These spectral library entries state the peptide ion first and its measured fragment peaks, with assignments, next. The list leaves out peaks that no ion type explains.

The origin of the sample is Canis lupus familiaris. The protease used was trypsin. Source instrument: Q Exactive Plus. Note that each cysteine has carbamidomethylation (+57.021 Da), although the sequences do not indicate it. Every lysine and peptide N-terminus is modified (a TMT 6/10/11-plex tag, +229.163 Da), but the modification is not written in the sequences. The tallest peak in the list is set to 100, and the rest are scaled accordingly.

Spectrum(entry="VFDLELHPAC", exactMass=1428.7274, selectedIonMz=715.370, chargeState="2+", peaks=[(102.055, 7, "Imm-E"), (110.072, 100, "Imm-H"), (120.081, 20, "Imm-F"), (133.043, 6, "Imm-C(cam)"), (141.102, 16, "PA-28 internal"), (169.097, 22, "PA internal"), (179.048, 39, "y1"), (230.170, 51, "cleaved tag"), (235.120, 7, "HP internal"), (250.086, 24, "y2"), (301.243, 7, "a1"), (329.239, 11, "b1"), (347.138, 42, "y3"), (542.302, 5, "b7(2+)"), (591.334, 28, "b3"), (704.420, 13, "b4"), (805.464, 8, "a5"), (833.462, 50, "b5"), (918.548, 5, "a6"), (946.545, 29, "b6"), (1083.608, 6, "b7")])
Probability: 0.99

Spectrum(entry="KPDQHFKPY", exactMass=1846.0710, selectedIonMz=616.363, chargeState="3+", peaks=[(110.072, 24, "Imm-H"), (136.076, 11, "Imm-Y"), (230.170, 100, "cleaved tag"), (279.134, 14, "y2"), (294.218, 10, "b1(2+)"), (400.257, 54, "b3(2+)"), (464.286, 11, "b4(2+)"), (532.816, 16, "b5(2+)"), (587.427, 13, "b1"), (606.352, 9, "b6(2+)"), (636.391, 11, "y3"), (783.461, 10, "y4"), (799.509, 12, "b3"), (1048.580, 5, "y6"), (1260.655, 6, "y8")])
Probability: 0.99

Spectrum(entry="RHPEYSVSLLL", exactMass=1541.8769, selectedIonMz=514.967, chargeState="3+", peaks=[(110.072, 9, "Imm-H"), (132.102, 42, "y1"), (136.076, 5, "Imm-Y"), (173.129, 8, "SL-28 internal"), (201.123, 8, "SL internal"), (230.170, 11, "cleaved tag"), (245.186, 14, "y2"), (366.704, 6, "b4-17(2+)"), (375.216, 18, "b4(2+)"), (386.271, 8, "b1"), (456.748, 14, "b5(2+)"), (491.258, 20, "b6-18(2+)"), (500.264, 46, "b6(2+)"), (506.306, 6, "b2-17"), (523.330, 5, "b2"), (549.798, 36, "b7(2+)"), (579.316, 21, "y10(2+)"), (584.309, 100, "b8-18(2+)"), (593.314, 98, "b8(2+)"), (640.851, 22, "b9-18(2+)"), (649.857, 25, "b9(2+)"), (999.518, 5, "b6"), (1157.623, 5, "y10"), (1167.605, 9, "b8-18"), (1185.622, 7, "b8")])
Probability: 0.99

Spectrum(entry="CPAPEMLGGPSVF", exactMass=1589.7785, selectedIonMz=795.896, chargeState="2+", peaks=[(104.053, 42, "Imm-M"), (120.081, 20, "Imm-F"), (155.081, 18, "GP internal"), (157.097, 29, "PS-28 internal"), (167.081, 99, "PS-18 internal"), (185.092, 28, "PS internal"), (224.103, 65, "GPS-18 internal"), (227.103, 25, "PE internal"), (228.134, 8, "LGG internal"), (230.170, 48, "cleaved tag"), (242.113, 16, "GPS internal"), (265.155, 10, "y2"), (266.150, 22, "PAP internal"), (358.143, 13, "PEM internal"), (362.207, 19, "a1"), (390.201, 72, "b1"), (487.255, 8, "b2"), (530.295, 21, "a3"), (558.291, 83, "b3"), (756.390, 11, "a5"), (784.386, 100, "b5"), (887.430, 18, "a6"), (915.426, 95, "b6"), (1000.516, 11, "a7"), (1028.510, 52, "b7"), (1085.532, 44, "b8"), (1142.555, 55, "b9")])
Probability: 0.99

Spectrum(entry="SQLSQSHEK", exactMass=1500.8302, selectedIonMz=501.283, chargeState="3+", peaks=[(101.071, 14, "Imm-Q"), (102.055, 6, "Imm-E"), (110.072, 100, "Imm-H"), (216.097, 5, "SQ internal"), (225.098, 7, "SH internal"), (230.170, 58, "cleaved tag"), (317.203, 8, "b1"), (321.692, 15, "y3(2+)"), (365.208, 6, "y4(2+)"), (376.275, 57, "y1"), (445.261, 29, "b2"), (487.302, 7, "y2-18"), (495.278, 6, "p-18(3+)"), (505.319, 41, "y2"), (530.349, 7, "a3"), (558.345, 18, "b3"), (627.362, 8, "b4-18"), (642.373, 10, "y3"), (645.376, 15, "b4"), (729.406, 9, "y4"), (773.426, 10, "b5"), (832.466, 5, "a6"), (860.463, 8, "b6")])
Probability: 0.99